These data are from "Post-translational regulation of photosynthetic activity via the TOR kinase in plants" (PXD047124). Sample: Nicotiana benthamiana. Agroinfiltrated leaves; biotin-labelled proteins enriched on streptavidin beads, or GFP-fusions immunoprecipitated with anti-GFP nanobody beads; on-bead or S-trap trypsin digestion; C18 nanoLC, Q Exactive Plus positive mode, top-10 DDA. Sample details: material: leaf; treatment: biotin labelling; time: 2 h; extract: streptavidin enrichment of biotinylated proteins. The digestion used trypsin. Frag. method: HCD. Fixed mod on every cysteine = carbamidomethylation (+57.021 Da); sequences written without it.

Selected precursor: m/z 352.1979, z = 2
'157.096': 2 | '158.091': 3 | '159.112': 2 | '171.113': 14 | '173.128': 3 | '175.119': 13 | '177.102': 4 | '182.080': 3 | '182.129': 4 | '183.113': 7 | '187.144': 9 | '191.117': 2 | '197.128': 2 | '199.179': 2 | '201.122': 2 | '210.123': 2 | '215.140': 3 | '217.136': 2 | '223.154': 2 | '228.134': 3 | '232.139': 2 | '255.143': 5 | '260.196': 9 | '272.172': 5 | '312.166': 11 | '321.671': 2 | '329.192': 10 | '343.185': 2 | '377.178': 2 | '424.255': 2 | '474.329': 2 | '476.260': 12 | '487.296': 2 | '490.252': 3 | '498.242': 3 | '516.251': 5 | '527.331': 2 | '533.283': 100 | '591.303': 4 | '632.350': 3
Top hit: AVGFGPR
Certainty: 0.99
Next best: none
Modified residues: none | Molecular formula: C32H50N10O8 | Theoretical neutral mass: 702.3813 Da | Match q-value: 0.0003 | Neutral mass: 702.381 Da | Residues whose order the peaks leave open: none
Fragment ions: 175.119 y1; 272.172 y2; 329.192 y3; 476.260 y4; 533.283 y5; 632.350 y6; 171.113 b2; 228.134 b3; 158.091 y1-17; 255.143 y2-17; 312.166 y3-17; 516.251 y5-17; 210.123 b3-18; 157.096 int. VG